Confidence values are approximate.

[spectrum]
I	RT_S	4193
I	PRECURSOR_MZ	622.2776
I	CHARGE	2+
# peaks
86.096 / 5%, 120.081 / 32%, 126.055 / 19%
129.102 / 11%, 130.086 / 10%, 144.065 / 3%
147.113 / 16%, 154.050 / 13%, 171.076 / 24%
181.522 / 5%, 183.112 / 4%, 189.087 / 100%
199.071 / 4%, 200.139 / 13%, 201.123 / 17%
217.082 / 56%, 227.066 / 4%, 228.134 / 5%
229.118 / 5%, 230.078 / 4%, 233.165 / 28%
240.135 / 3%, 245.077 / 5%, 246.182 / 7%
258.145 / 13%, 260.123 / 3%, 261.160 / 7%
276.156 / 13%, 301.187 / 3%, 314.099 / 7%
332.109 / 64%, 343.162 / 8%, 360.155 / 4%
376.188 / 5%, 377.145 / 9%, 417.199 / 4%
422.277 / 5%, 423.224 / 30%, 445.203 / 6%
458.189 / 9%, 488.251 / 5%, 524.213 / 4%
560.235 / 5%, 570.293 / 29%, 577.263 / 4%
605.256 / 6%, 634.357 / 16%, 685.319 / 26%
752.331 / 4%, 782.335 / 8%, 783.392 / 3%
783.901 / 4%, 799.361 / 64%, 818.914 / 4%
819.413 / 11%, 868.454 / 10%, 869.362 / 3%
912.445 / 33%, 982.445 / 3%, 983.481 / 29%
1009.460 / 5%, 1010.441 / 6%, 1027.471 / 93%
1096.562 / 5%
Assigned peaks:
ion	m/z
y1 +K	147.113
y2 +E	276.156
y3 +F	423.224
y4 +F	570.293
y5 +D	685.319
y5²⁺	343.162
y6 +N	799.361
y7 +L	912.445
y8 +D	1027.471
b2 +SE	217.082
b3 +D	332.109
y1-H2O	129.102
y1-NH3	130.086
y2-H2O	258.145
y6-NH3	782.335
y8-H2O	1009.460
y8-NH3	1010.441
b2-H2O	199.071
b3-H2O	314.099
a2	189.087
LN-CO internal	200.139
DL-CO internal	201.123
ED-H2O internal	227.066
LN internal	228.134
DL internal	229.118
ND internal	230.078
ED internal	245.077
NDF internal	377.145
DLND internal	458.189
NDFF internal	524.213
imm. L/I	86.096
imm. F	120.081
Best candidate: SEDLNDFFEK
How sure: 0.99
Modifications: none
Formula: C55H78N12O21
Bond coverage: 8 of 9
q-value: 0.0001
Species: Pisum sativum
Order taken from the database: S1-E2

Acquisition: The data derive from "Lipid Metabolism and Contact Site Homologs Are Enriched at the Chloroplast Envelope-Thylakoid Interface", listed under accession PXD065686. Source species: Lathyrus oleraceus. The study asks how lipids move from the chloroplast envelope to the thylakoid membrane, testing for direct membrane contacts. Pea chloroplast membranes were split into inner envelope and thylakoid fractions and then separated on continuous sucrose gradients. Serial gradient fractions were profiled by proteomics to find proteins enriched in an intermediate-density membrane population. Sample conditions: material: chloroplast membrane fraction; extract: sucrose gradient membrane fraction, in-gel tryptic digest. The proteins were cleaved with trypsin. Spectrometer: Orbitrap Eclipse.